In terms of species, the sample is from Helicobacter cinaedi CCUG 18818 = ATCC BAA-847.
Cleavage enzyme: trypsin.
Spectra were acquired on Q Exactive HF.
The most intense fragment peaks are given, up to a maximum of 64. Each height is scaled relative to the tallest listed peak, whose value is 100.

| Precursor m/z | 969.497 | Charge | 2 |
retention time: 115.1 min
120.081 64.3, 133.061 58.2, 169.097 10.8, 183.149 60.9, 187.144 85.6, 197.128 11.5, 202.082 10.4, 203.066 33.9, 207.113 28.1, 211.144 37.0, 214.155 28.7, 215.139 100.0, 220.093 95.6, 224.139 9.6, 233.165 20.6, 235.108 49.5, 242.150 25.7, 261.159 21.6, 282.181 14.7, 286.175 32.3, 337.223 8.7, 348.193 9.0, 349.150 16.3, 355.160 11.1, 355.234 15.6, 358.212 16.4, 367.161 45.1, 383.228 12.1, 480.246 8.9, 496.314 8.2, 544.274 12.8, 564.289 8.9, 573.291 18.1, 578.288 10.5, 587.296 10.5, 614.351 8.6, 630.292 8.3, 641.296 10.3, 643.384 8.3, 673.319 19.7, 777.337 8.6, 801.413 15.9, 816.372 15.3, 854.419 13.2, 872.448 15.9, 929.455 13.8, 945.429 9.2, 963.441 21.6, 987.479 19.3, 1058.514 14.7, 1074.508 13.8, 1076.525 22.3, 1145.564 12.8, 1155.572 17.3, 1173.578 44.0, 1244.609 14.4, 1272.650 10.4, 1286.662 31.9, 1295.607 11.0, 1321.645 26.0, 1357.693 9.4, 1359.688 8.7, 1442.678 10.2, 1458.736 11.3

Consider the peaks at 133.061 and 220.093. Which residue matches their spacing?
A residue mass of 87.032, that of serine (S), matches the observed gap of 87.032.

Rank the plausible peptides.
* TLAPIFGEEKADSVIFSN - 0.99

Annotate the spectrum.
215.139 b2+, 220.093 y2+, 187.144 a2+, 120.081 imm(F), 183.149 internal-PI-CO, 133.061 y1+, 235.108 internal-FS, 367.161 y3+, 211.144 internal-PI, 203.066 y2-NH3+, 286.175 b3+, 207.113 internal-FS-CO, 261.159 internal-IF, 233.165 internal-IF-CO, 673.319 internal-PIFGEE, 358.212 internal-PIF, 349.150 y3-H2O+, 355.234 a4+, 282.181 internal-LAP, 544.274 internal-PIFGE, 383.228 b4+, 197.128 b2-H2O+, 1458.736 b14+, 1295.607 y12+, 169.097 internal-AP, 202.082 y2-H2O+, 1272.650 b12+, 1442.678 y13+, 348.193 internal-IFS, 480.246 y4+, 1359.688 b13+, 643.384 b6+, 496.314 b5+

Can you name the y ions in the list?
y1, y2, y3, y4, y12 and y13.

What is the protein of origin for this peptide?
ABC transporter, substrate-binding protein, family 3 (HCCG_01726, A0ABN0BE91), residues 269 to 286; number of other genes with the same peptide: 1.

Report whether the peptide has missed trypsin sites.
1, C-terminal to K10.